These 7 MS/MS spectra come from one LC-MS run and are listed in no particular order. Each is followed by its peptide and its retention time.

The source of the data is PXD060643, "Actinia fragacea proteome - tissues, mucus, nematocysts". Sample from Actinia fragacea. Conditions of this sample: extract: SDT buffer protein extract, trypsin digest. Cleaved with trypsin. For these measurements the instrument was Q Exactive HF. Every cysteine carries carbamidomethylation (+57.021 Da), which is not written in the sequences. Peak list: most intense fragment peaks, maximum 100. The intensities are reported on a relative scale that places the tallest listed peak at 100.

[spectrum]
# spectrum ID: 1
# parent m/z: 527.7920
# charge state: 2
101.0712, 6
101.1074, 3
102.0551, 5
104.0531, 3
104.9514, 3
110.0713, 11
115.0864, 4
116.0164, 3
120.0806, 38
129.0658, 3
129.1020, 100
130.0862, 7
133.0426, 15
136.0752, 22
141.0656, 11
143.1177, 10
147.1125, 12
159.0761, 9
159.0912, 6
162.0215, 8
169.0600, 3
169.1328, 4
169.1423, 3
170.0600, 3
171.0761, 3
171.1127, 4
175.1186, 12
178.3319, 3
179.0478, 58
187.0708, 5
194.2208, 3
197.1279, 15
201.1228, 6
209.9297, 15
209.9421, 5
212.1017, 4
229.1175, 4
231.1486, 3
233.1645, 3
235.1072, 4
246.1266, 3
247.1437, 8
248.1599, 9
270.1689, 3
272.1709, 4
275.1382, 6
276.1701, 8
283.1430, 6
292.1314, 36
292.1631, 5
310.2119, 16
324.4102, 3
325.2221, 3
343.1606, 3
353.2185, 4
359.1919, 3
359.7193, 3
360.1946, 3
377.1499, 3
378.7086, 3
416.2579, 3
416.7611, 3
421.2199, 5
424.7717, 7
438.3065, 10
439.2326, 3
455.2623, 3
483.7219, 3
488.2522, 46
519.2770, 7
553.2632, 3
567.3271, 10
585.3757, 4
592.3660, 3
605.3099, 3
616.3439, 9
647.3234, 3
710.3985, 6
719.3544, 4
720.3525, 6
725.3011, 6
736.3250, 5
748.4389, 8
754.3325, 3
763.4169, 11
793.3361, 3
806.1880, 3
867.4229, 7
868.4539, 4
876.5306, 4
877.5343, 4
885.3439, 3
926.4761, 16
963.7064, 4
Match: KYFKPVLC
Conf.: very strong, 99%
Also possible: none
Assigned peaks: y1 (179.05); y2 (292.13); y4 (488.25); y5 (616.34); y6 (763.42); y7 (926.48); b2 (292.16); b3 (439.23); b4 (567.33); b7 (876.53); b2-17 (275.14); b3-18 (421.22); a1 (101.11); prec-17^2 (519.28); int(PVL) (310.21); int(KPV) (325.22); int(KPVL) (438.31); immonium F (120.08); immonium C(cam) (133.04); immonium Y (136.08); b7+i (877.53)
tR = 26.3 min

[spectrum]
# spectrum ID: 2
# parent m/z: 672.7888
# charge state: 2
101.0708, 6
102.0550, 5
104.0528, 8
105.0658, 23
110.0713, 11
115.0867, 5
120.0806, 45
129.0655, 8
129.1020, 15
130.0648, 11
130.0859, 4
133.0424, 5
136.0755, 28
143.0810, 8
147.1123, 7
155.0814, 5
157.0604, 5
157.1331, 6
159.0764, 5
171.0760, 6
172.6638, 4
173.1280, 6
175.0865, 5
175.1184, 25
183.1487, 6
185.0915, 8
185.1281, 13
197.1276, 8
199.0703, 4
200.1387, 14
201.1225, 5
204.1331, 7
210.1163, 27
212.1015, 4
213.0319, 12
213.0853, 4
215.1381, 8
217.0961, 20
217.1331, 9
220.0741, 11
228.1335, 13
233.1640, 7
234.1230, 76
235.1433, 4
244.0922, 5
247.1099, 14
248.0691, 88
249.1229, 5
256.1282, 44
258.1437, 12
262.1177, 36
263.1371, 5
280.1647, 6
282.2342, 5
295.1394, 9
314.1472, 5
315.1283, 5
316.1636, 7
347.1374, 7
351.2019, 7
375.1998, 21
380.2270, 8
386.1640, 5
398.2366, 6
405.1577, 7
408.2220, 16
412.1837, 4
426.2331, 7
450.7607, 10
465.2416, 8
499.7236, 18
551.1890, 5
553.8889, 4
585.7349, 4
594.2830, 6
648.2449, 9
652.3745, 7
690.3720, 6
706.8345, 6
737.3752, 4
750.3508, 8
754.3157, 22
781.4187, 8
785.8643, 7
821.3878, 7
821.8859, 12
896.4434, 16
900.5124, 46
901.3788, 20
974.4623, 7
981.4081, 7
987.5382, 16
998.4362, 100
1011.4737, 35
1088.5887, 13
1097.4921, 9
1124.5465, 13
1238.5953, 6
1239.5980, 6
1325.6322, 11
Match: SCVPFCENFGK
Conf.: very strong, 99%
Also possible: none
Assigned peaks: y1 (147.11); y2 (204.13); y3 (351.20); y4 (465.24); y5 (594.28); y6 (754.32); y7 (901.38); y8 (998.44); y8^2 (499.72); y9 (1097.49); b2 (248.07); b3 (347.14); y1-18 (129.10); y1-17 (130.09); y8-17 (981.41); a2 (220.07); int(PFC) (405.16); int(FCEN) (551.19); int(PFCEN) (648.24); immonium E (102.06); immonium F (120.08); immonium C(cam) (133.04)
tR = 42.6 min

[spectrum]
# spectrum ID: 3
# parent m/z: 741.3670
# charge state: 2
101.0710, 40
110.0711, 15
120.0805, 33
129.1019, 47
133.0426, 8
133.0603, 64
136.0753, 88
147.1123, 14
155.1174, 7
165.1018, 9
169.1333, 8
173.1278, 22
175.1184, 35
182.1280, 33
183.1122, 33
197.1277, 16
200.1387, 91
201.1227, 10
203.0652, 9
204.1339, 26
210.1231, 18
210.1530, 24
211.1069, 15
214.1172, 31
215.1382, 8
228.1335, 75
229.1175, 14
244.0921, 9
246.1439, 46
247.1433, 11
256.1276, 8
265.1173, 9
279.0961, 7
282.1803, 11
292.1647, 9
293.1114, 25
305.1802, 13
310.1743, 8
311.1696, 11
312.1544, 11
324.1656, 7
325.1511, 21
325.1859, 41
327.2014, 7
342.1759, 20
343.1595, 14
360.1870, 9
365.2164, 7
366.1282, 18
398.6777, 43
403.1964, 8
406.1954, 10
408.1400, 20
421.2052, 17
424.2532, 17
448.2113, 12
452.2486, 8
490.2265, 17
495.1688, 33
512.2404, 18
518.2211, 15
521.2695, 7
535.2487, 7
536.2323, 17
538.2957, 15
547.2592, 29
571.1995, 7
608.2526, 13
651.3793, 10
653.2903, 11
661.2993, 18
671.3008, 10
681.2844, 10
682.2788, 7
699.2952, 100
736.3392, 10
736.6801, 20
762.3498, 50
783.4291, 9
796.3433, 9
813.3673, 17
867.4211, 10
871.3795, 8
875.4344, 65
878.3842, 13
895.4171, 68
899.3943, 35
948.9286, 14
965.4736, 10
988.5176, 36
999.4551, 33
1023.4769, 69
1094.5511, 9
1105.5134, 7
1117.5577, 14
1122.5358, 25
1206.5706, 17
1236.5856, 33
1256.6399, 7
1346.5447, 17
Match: KYEDYPVQVNLN
Conf.: very strong, 99%
Also possible: none
Assigned peaks: y1 (133.06); y2 (246.14); y3 (360.19); y7 (783.43); b2 (292.16); b3 (421.21); b4 (536.23); b5 (699.30); b6 (796.34); b6^2 (398.68); b7 (895.42); b7^2 (448.21); b8 (1023.48); b8^2 (512.24); b9 (1122.54); b10 (1236.59); y2-18 (228.13); y2-17 (229.12); y3-18 (342.18); y3-17 (343.16); b3-18 (403.20); b4-18 (518.22); b5-18 (681.28); b7-17 (878.38); b9-17 (1105.51); a5 (671.30); a7 (867.42); a9 (1094.55); int(PVQ) (325.19); int(VQV) (327.20); int(YED) (408.14); int(PVQV) (424.25); int(PVQVN) (538.30); int(YEDY) (571.20); int(PVQVNL) (651.38); immonium Q (101.07); immonium Y (136.08)
tR = 44.9 min

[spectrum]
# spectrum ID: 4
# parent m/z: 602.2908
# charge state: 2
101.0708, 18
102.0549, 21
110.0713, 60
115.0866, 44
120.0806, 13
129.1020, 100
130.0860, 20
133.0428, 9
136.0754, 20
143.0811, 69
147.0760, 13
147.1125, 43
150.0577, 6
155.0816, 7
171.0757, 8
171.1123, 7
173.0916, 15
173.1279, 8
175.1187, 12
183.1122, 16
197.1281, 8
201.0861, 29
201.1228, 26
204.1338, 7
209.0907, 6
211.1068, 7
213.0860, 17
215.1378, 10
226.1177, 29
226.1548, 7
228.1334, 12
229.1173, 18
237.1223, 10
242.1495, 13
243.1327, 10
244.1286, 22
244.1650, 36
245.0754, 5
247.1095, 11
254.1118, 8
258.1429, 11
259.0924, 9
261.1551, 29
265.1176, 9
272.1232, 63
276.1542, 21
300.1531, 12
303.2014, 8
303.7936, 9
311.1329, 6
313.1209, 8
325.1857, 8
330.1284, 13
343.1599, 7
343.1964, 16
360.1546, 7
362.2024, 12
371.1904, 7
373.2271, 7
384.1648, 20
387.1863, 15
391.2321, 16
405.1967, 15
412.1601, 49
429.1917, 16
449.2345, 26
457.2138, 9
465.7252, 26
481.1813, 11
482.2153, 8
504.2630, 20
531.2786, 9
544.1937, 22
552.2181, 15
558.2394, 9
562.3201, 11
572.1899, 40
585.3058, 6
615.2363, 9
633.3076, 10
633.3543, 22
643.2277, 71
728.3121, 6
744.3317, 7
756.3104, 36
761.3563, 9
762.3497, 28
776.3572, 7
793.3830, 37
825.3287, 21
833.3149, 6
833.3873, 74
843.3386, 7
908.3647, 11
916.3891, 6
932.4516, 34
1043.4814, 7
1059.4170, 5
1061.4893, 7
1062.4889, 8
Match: AAEVAEEVEEK
Conf.: very strong, 99%
Also possible: none
Assigned peaks: y1 (147.11); y2 (276.15); y3 (405.20); y4 (504.26); y5 (633.31); y6 (762.35); y7 (833.39); y8 (932.45); y9 (1061.49); b2 (143.08); b3 (272.12); b4 (371.19); y1-18 (129.10); y1-17 (130.09); y2-18 (258.14); y3-18 (387.19); y6-18 (744.33); y9-18 (1043.48); b3-18 (254.11); a2 (115.09); a3 (244.13); a4 (343.20); int(AEV) (300.15); int(AEE) (330.13); immonium E (102.05); y9+i (1062.49)
tR = 20.5 min

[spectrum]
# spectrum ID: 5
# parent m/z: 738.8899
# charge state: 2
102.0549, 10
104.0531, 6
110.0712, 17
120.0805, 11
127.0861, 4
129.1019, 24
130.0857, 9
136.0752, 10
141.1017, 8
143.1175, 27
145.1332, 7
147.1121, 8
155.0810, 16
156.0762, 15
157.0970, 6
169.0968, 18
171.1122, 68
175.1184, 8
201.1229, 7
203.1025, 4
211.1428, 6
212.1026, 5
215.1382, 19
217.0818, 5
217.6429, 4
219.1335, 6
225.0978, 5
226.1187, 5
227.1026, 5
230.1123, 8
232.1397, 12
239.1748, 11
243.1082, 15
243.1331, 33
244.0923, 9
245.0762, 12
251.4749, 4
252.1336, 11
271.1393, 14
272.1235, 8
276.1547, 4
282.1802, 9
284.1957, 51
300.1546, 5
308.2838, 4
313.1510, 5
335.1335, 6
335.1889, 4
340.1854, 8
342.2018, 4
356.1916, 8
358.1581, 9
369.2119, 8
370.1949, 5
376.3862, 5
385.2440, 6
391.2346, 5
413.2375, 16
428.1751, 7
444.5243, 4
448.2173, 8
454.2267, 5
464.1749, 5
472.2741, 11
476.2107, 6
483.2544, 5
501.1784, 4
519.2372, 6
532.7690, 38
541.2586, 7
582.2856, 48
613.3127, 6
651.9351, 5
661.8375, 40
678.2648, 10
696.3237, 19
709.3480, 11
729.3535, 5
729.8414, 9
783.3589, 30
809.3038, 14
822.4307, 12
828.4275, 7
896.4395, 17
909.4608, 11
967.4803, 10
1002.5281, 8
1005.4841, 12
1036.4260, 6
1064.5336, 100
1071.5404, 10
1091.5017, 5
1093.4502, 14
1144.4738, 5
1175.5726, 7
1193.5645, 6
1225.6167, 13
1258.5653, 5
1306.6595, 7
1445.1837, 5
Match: AVLEPALSNPEISH
Conf.: very strong, 99%
Also possible: none
Assigned peaks: y1 (156.08); y2 (243.11); y3 (356.19); y5 (582.29); y6 (696.32); y7 (783.36); y8 (896.44); y9 (967.48); y10 (1064.53); y10^2 (532.77); y11 (1193.56); y12 (1306.66); b2 (171.11); b3 (284.20); b4 (413.24); y2-18 (225.10); y11-18 (1175.57); a2 (143.12); a4 (385.24); int(PA-28) (141.10); int(PA) (169.10); int(LS) (201.12); int(NP) (212.10); int(LE-28) (215.14); int(EP) (227.10); int(LE) (243.13); int(PAL) (282.18); int(LEP) (340.19); int(VLE) (342.20); int(PALS) (369.21); int(SNPE) (428.18); int(NPEI) (454.23); int(PALSN) (483.25); immonium E (102.05); immonium H (110.07)
tR = 46.2 min

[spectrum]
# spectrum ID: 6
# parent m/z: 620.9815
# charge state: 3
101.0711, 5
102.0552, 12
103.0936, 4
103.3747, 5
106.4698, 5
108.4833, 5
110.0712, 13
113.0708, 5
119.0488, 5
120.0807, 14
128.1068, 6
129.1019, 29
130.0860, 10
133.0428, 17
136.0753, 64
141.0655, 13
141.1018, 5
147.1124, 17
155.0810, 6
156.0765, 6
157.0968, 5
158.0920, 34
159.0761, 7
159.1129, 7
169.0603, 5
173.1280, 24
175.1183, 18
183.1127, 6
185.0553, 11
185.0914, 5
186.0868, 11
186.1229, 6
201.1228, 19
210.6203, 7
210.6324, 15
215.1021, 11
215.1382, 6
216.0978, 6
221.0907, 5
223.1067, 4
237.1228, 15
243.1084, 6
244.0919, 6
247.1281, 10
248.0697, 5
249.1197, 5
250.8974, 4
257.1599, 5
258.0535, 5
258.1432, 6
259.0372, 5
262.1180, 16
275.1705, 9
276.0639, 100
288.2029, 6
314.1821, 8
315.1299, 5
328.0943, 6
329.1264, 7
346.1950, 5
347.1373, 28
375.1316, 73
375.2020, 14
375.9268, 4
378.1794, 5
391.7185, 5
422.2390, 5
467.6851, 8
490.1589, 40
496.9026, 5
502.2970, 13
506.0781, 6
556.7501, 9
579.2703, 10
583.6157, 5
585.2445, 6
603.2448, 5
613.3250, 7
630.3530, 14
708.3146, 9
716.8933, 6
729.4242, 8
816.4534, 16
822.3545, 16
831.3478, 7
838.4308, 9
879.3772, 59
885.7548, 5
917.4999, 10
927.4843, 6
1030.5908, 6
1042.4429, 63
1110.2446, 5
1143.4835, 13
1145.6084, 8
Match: NAEDTGKDLTSVQNLQK
Conf.: very strong, 99%
Also possible: none
Assigned peaks: y1 (147.11); y2 (275.17); y4 (502.30); y5 (630.35); y6 (729.42); y7 (816.45); y8 (917.50); y9 (1030.59); y10 (1145.61); y15^2 (838.43); b2 (186.09); b3 (315.13); b8 (831.35); y1-18 (129.10); y1-17 (130.09); y2-18 (257.16); y2-17 (258.14); y5-17 (613.33); b2-17 (169.06); a2 (158.09); immonium Q (101.07); immonium E (102.06)
tR = 30.6 min

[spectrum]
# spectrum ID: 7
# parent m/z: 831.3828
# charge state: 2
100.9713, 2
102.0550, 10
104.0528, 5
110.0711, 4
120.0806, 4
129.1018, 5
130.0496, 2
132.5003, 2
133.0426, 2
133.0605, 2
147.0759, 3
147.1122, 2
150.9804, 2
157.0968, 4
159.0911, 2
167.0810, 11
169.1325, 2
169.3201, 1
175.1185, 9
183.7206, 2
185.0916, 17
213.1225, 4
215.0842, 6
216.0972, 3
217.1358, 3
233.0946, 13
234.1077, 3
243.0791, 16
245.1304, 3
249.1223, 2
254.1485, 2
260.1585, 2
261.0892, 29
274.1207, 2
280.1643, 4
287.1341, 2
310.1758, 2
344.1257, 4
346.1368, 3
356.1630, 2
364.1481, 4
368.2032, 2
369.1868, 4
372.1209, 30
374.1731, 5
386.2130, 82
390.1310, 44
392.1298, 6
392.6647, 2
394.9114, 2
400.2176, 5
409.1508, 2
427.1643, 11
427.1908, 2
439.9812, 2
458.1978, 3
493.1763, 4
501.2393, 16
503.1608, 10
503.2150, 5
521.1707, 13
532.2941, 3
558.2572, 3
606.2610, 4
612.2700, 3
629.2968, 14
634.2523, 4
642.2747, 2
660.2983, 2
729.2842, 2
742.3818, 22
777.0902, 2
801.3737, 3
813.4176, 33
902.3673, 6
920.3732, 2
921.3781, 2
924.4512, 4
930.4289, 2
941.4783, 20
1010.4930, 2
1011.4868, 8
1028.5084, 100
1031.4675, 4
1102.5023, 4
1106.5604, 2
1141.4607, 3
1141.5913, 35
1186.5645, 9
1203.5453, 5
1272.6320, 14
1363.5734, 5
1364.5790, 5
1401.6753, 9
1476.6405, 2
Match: EMEMISQALQN[Deamidated]PNR
Conf.: very strong, 99%
Also possible: none
Assigned peaks: y1 (175.12); y3 (386.21); y4 (501.24); y5 (629.30); y6 (742.38); y7 (813.42); y8 (941.48); y9 (1028.51); y10 (1141.59); y11 (1272.63); y12 (1401.68); b2 (261.09); b3 (390.13); b4 (521.17); b5 (634.25); b8 (920.37); y3-18 (368.20); y3-17 (369.19); y5-17 (612.27); y8-17 (924.45); y9-18 (1010.49); y9-17 (1011.49); b2-18 (243.08); b3-18 (372.12); b4-18 (503.16); b8-18 (902.37); a1 (102.06); a2 (233.09); a4 (493.18); a5 (606.26); int(SQ) (216.10); int(MI-28) (217.14); int(MI) (245.13); int(SQA) (287.13); int(EMI-18) (356.16); int(EMI) (374.17); int(MEM) (392.13); int(ISQA) (400.22); immonium M (104.05); b8+i (921.38)
tR = 51.0 min